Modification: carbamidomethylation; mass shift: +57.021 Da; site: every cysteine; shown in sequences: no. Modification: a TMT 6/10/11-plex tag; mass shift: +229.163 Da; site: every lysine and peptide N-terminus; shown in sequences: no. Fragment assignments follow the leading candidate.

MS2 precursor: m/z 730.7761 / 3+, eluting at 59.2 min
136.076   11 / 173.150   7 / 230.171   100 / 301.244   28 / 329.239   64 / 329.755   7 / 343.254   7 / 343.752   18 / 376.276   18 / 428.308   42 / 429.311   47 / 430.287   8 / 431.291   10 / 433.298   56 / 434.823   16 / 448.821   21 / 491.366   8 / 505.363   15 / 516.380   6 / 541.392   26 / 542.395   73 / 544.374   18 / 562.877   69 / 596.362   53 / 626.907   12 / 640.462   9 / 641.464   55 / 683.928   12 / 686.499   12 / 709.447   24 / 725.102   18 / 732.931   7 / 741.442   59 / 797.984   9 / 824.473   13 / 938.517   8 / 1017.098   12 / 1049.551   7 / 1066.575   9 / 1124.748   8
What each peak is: 376.276: y1, 433.298: y2, 596.362: y3, 709.447: y4, 824.473: y5, 938.517: y6, 1066.575: y7, 329.239: b1, 686.499: b2, 343.752: b2^2, 448.821: b4^2, 505.363: b5^2, 1124.748: b6, 562.877: b6^2, 626.907: b7^2, 683.928: b8^2, 741.442: b9^2, 797.984: b10^2, 1049.551: y7-NH3, 732.931: b9-NH3^2, 301.244: a1, 725.102: prec-NH3^3, 136.076: imm. Y, 230.171: cleaved tag
Ranking:
1. VKPLLDQNDLYGK [0.99]
Formula: C92[13C]12H171N20[15N]3O27 | Monoisotopic mass: 2189.3028 Da | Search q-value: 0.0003 | Protein: Splicing factor 3a, subunit 3 (SF3A3, I3JVQ3) | Protein positions: 200-212 | Order taken from the database: P3-L4

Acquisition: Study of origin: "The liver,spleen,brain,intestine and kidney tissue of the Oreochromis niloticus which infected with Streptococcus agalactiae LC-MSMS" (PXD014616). Source species: Oreochromis niloticus niloticus. Nile tilapia were infected with a virulent Streptococcus agalactiae strain (HN016) or its attenuated passage-derived strain (YM001), alongside uninfected controls, to study how the pathogen causes acute meningitis. Host tissues were analysed by TMT-labelled quantitative proteomics with high-pH peptide fractionation. Sample conditions: fraction: 5. Digested with trypsin. Acquisition details: instrument Q Exactive, fragmentation HCD.